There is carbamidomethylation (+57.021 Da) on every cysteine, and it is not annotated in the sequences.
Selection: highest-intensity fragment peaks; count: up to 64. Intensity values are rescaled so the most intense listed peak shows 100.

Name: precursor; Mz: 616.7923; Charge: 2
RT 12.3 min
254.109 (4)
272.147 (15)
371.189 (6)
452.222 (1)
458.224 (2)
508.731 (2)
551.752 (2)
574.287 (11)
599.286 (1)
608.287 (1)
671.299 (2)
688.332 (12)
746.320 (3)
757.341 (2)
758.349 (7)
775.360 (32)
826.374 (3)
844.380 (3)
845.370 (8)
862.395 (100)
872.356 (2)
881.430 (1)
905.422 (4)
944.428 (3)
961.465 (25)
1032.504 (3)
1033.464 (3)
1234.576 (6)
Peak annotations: [(862.40, "y8"), (775.36, "y7"), (961.47, "y9"), (688.33, "y6"), (574.29, "y5"), (845.37, "y8-NH3"), (758.35, "y7-NH3"), (371.19, "b4"), (254.11, "b3-H2O"), (944.43, "y9-NH3"), (746.32, "b8"), (844.38, "y8-H2O"), (1032.50, "y10"), (458.22, "b5"), (757.34, "y7-H2O"), (671.30, "y6-NH3"), (551.75, "y11-NH3++"), (608.29, "p-NH3++")]
Top candidate: (ac)-ASAVSSNSTNPR (near certain)
PTMs: acetylation on the N-terminus
Calculated mass: 1231.5793 Da
Protein match: Alpha-1,4 glucan phosphorylase (PDIGIT_LOCUS213, A0A9W4XCY4)
Protein positions: 2-13

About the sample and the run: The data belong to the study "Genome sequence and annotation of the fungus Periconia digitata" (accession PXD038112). The analysed material came from Periconia digitata. Sample details: strain: Y3 (CNCM I-4278); material: mycelium. Proteins were cut into peptides with trypsin. The instrument was timsTOF Pro.